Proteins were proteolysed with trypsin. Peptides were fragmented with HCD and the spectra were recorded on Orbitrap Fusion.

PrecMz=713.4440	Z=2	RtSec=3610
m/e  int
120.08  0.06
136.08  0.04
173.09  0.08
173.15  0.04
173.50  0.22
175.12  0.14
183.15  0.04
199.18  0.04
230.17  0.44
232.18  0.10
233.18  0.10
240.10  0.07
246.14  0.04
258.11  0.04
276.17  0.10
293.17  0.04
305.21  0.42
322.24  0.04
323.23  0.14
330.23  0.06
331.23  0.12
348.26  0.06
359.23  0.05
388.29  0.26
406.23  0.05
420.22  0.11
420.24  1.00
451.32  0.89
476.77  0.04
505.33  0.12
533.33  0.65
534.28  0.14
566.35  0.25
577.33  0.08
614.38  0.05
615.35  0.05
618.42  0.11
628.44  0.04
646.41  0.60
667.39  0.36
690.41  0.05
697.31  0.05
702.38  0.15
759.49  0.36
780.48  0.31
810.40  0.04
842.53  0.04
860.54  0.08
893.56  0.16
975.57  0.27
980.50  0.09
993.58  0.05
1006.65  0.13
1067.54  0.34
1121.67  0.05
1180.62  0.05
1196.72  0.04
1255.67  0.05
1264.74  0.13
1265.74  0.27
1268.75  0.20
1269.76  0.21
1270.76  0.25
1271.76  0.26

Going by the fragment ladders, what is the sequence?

The neutral mass is 1424.873 Da for the 2+ precursor at m/z 713.4440.

Reading the y ions from the C-terminus, with water plus a proton (19.018) as the start:
y1 451.32: +432.30 = K(+304.21)
y2 566.35: +115.03 = D
y3 667.39: +101.04 = T
y4 780.48: +113.09 = L/I
y5 893.56: +113.08 = L/I
y6 1006.65: +113.09 = L/I
Gap between the last y ion and the whole peptide (MH+): 419.23 = D with the terminal +304.21

b ladder as read from the N-terminus, with a proton (1.007) as the base:
b1 420.24: +419.23 = D with the terminal +304.21
b2 533.33: +113.09 = L/I
b3 646.41: +113.08 = L/I
b4 759.49: +113.08 = L/I
b5 860.54: +101.05 = T
b6 975.57: +115.03 = D
Remainder from the last b ion to MH+ minus water: 432.30 = K(+304.21)

The matched peptide reads [TMTpro]-DIILTDK[TMTpro] and has a calculated mass of 1424.874 Da. The ladders do not distinguish L from I.

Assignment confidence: 99%
Fragment matches: whole tag (305.21), b1 (420.24), y1 (451.32), a2 (505.33), b2 (533.33), y2 (566.35), a3 (618.42), b3 (646.41), y3 (667.39), b4 (759.49), y4 (780.48), b5-H2O (842.53), b5 (860.54), y5 (893.56), b6 (975.57), y6 (1006.65)